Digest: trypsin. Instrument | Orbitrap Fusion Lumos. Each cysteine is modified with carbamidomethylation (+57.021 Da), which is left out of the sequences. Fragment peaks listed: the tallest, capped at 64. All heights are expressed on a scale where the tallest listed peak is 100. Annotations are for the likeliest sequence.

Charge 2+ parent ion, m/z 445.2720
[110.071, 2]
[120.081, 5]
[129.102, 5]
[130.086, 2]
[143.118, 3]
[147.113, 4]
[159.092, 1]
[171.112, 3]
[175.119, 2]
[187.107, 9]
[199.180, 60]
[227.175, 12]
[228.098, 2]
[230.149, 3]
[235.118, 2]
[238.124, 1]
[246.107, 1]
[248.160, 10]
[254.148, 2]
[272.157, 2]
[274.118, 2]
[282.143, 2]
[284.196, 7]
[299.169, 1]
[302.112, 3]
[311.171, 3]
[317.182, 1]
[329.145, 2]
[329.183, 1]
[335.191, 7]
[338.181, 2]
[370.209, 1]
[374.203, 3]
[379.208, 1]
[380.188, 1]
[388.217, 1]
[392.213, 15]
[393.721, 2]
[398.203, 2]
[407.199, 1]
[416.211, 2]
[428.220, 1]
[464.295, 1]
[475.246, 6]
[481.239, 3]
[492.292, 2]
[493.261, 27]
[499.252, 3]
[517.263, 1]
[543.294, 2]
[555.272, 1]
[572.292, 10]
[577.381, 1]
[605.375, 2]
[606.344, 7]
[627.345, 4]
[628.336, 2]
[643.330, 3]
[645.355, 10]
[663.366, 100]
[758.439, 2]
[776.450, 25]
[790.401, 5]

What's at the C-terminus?
K, that is, lysine.

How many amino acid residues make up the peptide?
It has 9 residues.

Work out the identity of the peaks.
663.366 = y7, 199.180 = a2, 493.261 = y5, 776.450 = y8, 392.213 = y4, 227.175 = b2, 645.355 = y7-H2O, 248.160 = y2, 606.344 = y6, 335.191 = y3, 284.196 = b3, 475.246 = y5-H2O, 129.102 = y1-H2O, 147.113 = y1, 171.112 = int(LG), 374.203 = y4-H2O, 230.149 = y2-H2O, 143.118 = int(LG-CO), 758.439 = y8-H2O, 228.098 = int(TGS-H2O), 272.157 = int(GLT), 254.148 = int(GLT-H2O), 130.086 = y1-NH3, 246.107 = int(TGS), 317.182 = y3-H2O, 329.183 = int(GLTG)

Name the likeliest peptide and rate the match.
* LLGLTGSTK	99%

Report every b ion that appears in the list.
b2 and b3.

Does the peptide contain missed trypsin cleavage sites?
No, none.

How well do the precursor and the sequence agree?
Compared with the calculated m/z (445.2713), the error amounts to +1.6 ppm.

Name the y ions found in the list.
y1, y2, y3, y4, y5, y6, y7 and y8.